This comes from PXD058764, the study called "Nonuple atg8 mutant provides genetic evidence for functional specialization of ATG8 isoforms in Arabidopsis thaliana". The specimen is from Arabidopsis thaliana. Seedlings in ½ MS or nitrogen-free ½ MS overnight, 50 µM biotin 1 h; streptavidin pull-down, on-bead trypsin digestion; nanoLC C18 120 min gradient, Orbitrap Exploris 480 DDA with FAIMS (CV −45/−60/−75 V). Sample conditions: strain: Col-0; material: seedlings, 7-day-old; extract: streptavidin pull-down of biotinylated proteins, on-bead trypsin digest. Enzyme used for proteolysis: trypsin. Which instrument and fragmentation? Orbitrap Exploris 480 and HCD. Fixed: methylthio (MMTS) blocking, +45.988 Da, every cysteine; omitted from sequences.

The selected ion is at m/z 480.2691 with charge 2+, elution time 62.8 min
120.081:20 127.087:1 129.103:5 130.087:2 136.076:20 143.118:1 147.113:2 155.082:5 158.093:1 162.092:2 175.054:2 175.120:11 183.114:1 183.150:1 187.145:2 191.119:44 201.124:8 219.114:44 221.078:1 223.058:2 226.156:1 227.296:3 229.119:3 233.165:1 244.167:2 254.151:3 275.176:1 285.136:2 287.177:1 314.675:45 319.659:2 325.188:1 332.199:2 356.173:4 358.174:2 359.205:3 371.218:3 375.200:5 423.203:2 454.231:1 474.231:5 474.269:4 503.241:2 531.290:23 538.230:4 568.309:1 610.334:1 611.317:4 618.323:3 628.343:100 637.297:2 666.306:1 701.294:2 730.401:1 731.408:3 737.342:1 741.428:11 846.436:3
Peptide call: AFLPGVAER (near certain)
Modified residues: none
Molecular formula: C44H70N12O12
Error: +0.0 ppm
Matched intensity: 76%
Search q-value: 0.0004
Precursor neutral mass: 958.524 Da
Peptide ends: one end was not made by the enzyme
Identified fragments: imm F = 120.081, PG-CO internal = 127.087, PG internal = 155.082, y1-NH3 = 158.093, y1 = 175.120, a2 = 191.119, b2 = 219.114, PGV internal = 254.151, y6++ = 314.675, PGVA internal = 325.188, b3 = 332.199, y3-NH3 = 358.174, y7++ = 371.218, y3 = 375.200, PGVAE internal = 454.231, y4 = 474.269, y5 = 531.290, y6-H2O = 610.334, y6-NH3 = 611.317, y6 = 628.343, y7 = 741.428